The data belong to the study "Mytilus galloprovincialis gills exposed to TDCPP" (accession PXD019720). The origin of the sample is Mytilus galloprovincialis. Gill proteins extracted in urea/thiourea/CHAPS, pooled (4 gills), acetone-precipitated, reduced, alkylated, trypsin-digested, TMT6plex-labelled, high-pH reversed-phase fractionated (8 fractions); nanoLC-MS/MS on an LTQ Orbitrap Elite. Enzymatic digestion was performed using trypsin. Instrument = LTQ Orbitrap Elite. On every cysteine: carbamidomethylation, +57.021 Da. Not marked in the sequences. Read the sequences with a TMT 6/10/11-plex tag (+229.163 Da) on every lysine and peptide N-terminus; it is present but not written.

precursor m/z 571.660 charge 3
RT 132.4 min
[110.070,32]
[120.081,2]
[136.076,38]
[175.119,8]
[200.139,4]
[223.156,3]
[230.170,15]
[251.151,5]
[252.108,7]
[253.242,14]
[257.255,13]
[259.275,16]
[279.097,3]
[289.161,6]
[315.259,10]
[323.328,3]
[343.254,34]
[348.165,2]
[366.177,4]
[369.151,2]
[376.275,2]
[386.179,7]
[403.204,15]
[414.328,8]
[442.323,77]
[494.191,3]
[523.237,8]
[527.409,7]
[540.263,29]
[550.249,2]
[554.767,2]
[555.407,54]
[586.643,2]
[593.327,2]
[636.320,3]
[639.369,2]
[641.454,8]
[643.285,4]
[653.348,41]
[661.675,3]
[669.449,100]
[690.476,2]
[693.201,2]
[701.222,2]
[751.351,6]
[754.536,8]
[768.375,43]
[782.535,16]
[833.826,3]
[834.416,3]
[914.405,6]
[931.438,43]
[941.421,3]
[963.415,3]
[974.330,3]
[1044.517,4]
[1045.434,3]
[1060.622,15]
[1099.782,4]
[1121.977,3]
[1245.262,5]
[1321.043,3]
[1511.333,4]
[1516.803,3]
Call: LVINIYDLHNNR, confident, 99%
PTMs: only the fixed ones | Elemental formula: C74[13C]4H126N21[15N]O21 | Intensity explained: 84% | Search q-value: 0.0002 | Observed mass: 1711.958 Da | Stretches of unproven order: none
Labelled peaks: 110.070 is H immonium, 136.076 is Y immonium, 175.119 is y1, 223.156 is int. LH-CO, 230.170 is cleaved tag, 251.151 is int. LH, 252.108 is int. HN, 279.097 is int. YD, 289.161 is y2, 315.259 is a1, 343.254 is b1, 366.177 is int. DLH, 386.179 is y3-NH3, 403.204 is y3, 414.328 is a2, 442.323 is b2, 523.237 is y4-NH3, 527.409 is a3, 540.263 is y4, 555.407 is b3, 641.454 is a4, 653.348 is y5, 669.449 is b4, 751.351 is y6-NH3, 754.536 is a5, 768.375 is y6, 782.535 is b5, 914.405 is y7-NH3, 931.438 is y7, 1044.517 is y8, 1060.622 is b7